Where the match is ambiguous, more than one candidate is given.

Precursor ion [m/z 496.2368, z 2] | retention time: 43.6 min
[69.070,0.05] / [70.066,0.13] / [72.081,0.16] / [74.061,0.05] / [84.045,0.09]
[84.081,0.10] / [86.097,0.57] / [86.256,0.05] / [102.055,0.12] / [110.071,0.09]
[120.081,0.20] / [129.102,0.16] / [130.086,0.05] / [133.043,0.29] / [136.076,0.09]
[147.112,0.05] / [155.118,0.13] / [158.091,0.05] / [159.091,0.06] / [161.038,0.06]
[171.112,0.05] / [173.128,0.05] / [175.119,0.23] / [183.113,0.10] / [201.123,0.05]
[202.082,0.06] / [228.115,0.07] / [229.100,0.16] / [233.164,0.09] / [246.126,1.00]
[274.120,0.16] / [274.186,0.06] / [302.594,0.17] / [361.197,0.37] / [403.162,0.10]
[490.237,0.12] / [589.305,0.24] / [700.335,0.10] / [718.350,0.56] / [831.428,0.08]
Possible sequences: {"C(cam)LEVEWR": "99%"}
Formula: C43H66N12O13S
Share of listed intensity explained: 67%
Bond coverage: 6 of 6
Precursor neutral mass: 990.459 Da
Matched peaks: 175.119 y1 +R | 361.197 y2 +W | 490.237 y3 +E | 589.305 y4 +V | 718.350 y5 +E | 831.428 y6 +L | 274.120 b2 +C(cam)L | 403.162 b3 +E | 158.091 y1-17 | 700.335 y5-18 | 133.043 a1 | 246.126 a2 | 72.081 imm V | 84.045 imm E-18 | 86.097 imm L/I | 102.055 imm E | 159.091 imm W

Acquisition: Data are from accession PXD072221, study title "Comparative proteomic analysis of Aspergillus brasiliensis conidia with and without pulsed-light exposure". Source organism: Aspergillus brasiliensis CBS 101740. The peptides come from proteins digested with trypsin. Measured on Q Exactive HF.